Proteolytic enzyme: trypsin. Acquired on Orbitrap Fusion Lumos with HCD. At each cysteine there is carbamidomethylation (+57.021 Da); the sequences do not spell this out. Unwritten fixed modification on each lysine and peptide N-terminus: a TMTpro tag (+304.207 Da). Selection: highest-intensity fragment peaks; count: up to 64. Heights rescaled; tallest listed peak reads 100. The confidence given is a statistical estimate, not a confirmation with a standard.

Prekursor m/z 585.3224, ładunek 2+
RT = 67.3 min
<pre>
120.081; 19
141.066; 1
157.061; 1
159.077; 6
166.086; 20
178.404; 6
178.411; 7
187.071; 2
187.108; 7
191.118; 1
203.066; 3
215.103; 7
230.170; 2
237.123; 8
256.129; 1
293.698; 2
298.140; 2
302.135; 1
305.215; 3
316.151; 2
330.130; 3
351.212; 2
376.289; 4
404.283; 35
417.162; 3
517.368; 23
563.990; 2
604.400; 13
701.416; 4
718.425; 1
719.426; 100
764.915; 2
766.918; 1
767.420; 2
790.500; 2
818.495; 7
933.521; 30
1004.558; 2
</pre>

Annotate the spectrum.
166.086 y1+ +F
237.123 y2+ +A
404.283 b1+ +V
517.368 b2+ +L
604.400 b3+ +S
719.426 b4+ +D
818.495 b5+ +V
933.521 b6+ +D
1004.558 b7+ +A
701.416 b4-H2O+
376.289 a1+
790.500 a5+
159.077 DA-CO internal
187.071 DA internal
187.108 DV-CO internal
203.066 SD internal
215.103 DV internal
298.140 LSD-H2O internal
302.135 SDV internal
316.151 LSD internal
330.130 DVD internal
417.162 SDVD internal
120.081 immonium F
305.215 cleaved tag

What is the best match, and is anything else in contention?
  VLSDVDAF: 99%

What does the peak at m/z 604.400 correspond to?
The identity of the m/z 604.400 peak is b3+: the first 3 residues (VLS), charge 1+.

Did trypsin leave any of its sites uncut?
The peptide contains none.

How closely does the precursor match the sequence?
Calc. m/z 585.3223, error +0.2 ppm.